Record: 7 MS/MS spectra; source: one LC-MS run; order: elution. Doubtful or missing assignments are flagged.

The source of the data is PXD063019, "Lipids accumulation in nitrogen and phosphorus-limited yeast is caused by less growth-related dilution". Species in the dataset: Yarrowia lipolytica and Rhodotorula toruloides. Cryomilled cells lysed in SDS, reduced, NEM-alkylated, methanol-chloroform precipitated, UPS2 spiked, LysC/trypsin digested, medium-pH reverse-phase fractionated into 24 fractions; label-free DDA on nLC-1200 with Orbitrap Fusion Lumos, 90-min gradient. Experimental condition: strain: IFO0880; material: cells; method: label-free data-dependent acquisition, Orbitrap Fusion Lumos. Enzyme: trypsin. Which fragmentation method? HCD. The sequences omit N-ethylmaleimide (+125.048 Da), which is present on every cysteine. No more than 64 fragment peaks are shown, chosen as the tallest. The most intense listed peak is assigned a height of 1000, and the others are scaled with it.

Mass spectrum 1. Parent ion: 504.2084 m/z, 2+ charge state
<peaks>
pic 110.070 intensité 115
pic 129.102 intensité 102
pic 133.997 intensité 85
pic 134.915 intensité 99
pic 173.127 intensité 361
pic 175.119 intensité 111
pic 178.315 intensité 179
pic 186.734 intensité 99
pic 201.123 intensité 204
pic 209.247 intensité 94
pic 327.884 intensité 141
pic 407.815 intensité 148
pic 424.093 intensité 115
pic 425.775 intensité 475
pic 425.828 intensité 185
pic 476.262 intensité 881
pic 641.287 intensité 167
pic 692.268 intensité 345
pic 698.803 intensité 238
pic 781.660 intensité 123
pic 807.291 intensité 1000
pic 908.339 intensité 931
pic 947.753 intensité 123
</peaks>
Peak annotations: a2 173.13, y1 175.12, b2 201.12, y5 692.27, y6 807.29, y7 908.34
Candidate sequences:
1. VTDCDSSR	85%
2. anything else	15%
Monoisotopic mass: 1006.4026 Da
Precursor error: -0.3 ppm
Bond coverage: 4 of 7
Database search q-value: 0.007
Precursor neutral mass: 1006.402 Da

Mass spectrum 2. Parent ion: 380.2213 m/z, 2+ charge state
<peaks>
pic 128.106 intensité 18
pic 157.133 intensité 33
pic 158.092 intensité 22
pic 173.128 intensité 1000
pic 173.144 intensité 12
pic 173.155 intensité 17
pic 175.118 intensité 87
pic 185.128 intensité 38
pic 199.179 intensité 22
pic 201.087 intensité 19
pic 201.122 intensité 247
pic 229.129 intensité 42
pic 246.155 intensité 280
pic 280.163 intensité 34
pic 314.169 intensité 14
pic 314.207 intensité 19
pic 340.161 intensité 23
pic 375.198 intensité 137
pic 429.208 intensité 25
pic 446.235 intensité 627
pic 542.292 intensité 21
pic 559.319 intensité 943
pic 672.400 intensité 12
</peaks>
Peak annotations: internal IA-28 157.13, y1-17 158.09, a2 173.13, y1 175.12, internal IA 185.13, internal AE 201.09, b2 201.12, y2-17 229.13, y2 246.16, y5^2+ 280.16, internal IAE 314.17, b3 314.21, y3 375.20, y4-17 429.21, y4 446.24, y5-17 542.29, y5 559.32, y6 672.40
Candidate sequences:
1. SLIAEAR	75%
2. SLLAEAR	20%
These differ only by I and L, which have the same mass.
Precursor neutral mass: 758.428 Da

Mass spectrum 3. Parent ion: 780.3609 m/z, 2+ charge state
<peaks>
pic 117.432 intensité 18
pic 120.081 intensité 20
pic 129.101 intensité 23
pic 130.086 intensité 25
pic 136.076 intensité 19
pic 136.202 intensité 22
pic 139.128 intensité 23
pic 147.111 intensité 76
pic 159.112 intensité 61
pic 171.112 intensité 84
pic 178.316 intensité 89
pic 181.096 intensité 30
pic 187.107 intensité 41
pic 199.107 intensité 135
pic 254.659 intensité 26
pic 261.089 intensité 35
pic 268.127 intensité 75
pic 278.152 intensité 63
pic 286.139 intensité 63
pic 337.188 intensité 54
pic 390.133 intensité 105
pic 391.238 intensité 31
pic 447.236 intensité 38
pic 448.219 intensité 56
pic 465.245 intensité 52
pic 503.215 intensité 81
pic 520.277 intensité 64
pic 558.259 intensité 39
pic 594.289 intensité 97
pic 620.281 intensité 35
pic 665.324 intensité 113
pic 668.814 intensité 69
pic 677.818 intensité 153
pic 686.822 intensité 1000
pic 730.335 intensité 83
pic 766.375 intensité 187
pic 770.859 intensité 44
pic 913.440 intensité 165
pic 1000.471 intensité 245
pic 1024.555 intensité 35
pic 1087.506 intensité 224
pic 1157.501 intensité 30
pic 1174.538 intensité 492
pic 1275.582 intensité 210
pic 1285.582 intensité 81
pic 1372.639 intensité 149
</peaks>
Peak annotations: no ion series assigned
Candidate sequences: no reliable match
Precursor neutral mass: 1558.707 Da

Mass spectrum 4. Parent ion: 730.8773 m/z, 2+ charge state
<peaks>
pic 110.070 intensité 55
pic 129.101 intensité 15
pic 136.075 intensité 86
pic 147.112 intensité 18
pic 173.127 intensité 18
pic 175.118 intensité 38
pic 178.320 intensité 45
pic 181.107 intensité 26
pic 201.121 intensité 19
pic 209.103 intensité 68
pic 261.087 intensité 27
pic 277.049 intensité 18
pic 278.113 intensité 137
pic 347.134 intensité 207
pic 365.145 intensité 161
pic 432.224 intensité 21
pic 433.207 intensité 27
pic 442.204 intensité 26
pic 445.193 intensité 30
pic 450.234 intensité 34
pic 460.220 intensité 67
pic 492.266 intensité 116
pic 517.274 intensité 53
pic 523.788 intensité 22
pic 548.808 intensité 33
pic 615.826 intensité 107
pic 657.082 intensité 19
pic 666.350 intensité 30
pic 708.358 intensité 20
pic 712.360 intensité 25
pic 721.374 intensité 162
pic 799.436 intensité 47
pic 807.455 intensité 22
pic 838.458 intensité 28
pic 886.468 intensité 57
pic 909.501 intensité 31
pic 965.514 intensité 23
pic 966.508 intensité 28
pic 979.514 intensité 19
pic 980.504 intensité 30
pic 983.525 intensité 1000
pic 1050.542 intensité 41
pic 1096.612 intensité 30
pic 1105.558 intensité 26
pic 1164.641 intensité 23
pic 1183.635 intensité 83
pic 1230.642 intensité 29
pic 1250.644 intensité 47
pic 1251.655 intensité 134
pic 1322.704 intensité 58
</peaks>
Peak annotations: immonium Y 136.08, internal SL-28 173.13, y1 175.12, internal SL 201.12, b2-17 261.09, b2 278.11, b3-18 347.13, b3 365.15, b4-18 460.22, y10^2+ 492.27, y11^2+ 548.81, y8 799.44, y9 886.47, y10-18 965.51, y10 983.53, y11 1096.61, y12 1183.64
Candidate sequences:
1. YNSLPSGSNGPVLR	90%
Monoisotopic mass: 1459.7419 Da
Precursor error: -1.3 ppm
Bond coverage: 6 of 13
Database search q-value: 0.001
Organism: Rhodotorula toruloides
Precursor neutral mass: 1459.740 Da

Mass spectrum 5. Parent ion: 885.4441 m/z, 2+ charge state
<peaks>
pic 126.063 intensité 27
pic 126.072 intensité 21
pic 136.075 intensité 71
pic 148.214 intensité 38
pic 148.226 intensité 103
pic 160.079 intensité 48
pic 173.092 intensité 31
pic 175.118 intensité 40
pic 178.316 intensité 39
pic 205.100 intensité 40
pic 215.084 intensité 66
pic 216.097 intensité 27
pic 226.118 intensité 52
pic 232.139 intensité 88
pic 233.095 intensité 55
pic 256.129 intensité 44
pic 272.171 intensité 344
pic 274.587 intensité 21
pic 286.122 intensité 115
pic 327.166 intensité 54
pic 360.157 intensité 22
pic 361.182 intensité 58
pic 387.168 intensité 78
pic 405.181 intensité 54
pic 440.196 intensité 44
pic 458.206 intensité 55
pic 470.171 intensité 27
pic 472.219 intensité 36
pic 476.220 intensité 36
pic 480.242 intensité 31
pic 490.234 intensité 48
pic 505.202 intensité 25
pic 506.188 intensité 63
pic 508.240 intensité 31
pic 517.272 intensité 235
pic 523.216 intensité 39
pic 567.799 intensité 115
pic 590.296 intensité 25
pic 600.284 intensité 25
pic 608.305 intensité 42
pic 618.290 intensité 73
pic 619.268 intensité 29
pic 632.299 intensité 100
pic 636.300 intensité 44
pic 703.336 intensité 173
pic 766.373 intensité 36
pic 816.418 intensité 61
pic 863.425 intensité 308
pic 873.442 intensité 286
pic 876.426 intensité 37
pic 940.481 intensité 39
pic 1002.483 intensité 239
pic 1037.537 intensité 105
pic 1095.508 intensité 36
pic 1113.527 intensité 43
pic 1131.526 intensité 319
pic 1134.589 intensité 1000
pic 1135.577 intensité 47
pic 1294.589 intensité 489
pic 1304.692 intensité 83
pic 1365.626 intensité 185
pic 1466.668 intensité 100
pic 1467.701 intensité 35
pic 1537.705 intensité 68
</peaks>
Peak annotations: immonium Y 136.08, y1 175.12, b2 216.10, y2 272.17, b5-18 505.20, b5-17 506.19, b5 523.22, y10^2+ 567.80, a6 608.31, b6-18 618.29, b6-17 619.27, b6 636.30, prec-18^2+ 876.43, y8 940.48, y9 1037.54, y10 1134.59, y12 1304.69
Candidate sequences:
1. QSSYGLPPPINTQDPR	99%
Monoisotopic mass: 1768.8744 Da
Precursor error: -0.4 ppm
Bond coverage: 8 of 15
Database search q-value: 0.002
Precursor neutral mass: 1768.874 Da
Further peaks fit a co-eluting peptide: MTATAYEEGLADGVEGR, 2+, precursor 885.40. Ions: y2 232.14, b2 233.10, y3 361.18, b4 405.18, y5 517.27, y6 632.30, y7 703.34, y8 816.42, y9 873.44, y10 1002.48, y11 1131.53, y12 1294.59, y13 1365.63, y14 1466.67, y15 1537.71

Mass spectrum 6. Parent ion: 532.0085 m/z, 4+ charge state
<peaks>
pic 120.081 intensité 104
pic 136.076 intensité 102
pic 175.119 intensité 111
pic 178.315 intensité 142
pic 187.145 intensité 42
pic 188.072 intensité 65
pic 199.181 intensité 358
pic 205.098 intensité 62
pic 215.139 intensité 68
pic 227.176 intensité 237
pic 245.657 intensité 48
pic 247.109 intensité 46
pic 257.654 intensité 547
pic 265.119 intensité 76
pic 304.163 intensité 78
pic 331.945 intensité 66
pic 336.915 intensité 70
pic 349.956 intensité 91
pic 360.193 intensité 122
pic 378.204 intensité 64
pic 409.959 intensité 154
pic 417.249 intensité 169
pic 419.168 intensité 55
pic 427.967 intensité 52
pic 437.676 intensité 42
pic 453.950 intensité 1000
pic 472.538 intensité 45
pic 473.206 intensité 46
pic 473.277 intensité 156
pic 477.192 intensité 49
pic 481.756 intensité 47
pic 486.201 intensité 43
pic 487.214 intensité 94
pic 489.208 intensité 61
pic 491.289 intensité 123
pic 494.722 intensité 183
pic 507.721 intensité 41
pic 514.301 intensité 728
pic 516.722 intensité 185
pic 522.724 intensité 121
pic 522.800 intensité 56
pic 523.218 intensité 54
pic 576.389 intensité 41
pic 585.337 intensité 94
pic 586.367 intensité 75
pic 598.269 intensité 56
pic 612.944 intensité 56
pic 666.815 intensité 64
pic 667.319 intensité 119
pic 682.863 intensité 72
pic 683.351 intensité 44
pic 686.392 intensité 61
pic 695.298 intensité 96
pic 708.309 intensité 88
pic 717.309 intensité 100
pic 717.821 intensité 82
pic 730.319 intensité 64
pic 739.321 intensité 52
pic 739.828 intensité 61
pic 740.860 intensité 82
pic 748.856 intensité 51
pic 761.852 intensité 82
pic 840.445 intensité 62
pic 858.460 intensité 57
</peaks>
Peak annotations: no ion series assigned
Candidate sequences: unidentified
Precursor neutral mass: 2124.005 Da

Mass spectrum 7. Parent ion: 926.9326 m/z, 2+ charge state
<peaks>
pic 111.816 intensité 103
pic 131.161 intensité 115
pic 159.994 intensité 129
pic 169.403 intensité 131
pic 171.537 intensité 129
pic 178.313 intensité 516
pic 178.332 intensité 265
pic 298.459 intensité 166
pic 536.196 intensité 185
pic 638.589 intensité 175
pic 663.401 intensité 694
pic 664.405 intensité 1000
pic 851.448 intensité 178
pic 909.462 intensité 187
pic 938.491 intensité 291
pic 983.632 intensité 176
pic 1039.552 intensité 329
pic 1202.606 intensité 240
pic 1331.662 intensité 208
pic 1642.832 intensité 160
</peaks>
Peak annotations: y7 851.45, y8 938.49, y9 1039.55, y10 1202.61, y11 1331.66
Candidate sequences:
1. TAGEYEYTSLADYTLR	90%
Monoisotopic mass: 1851.8527 Da
Precursor error: -1.1 ppm
Bond coverage: 5 of 15
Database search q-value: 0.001
Precursor neutral mass: 1851.851 Da